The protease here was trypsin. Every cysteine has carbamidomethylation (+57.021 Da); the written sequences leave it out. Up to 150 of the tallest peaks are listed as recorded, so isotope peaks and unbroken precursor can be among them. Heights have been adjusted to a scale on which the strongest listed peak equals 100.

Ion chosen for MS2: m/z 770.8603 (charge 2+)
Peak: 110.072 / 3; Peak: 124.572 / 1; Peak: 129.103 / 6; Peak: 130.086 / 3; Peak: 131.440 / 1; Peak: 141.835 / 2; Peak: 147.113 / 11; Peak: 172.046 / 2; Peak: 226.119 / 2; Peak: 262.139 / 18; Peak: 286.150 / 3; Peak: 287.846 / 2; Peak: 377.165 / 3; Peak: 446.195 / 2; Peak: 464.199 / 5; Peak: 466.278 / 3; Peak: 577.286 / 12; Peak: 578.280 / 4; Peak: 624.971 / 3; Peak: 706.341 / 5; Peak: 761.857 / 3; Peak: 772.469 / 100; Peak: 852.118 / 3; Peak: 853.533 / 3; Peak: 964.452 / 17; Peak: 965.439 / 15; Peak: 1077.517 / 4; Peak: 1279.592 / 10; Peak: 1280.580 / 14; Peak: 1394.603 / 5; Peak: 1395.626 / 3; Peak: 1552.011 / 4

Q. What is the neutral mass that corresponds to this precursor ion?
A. By the relation M = (m/z − 1.00728) × 2, M is 1539.706 Da.

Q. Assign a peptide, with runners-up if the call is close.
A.
#1 ERLYTEGDLSDDK - 0.99

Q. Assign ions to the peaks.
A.
262.139  y2
964.452  b8
577.286  y5
147.113  y1
1279.592  b11
129.103  y1-H2O
1394.603  b12
706.341  y12++
464.199  y4
1077.517  b9
761.857  p-H2O++
130.086  y1-NH3
286.150  b2
377.165  y3
446.195  y4-H2O

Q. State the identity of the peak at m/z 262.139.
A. mz=262.139; ion=y2; description=the last 2 residues (DK), charge 1+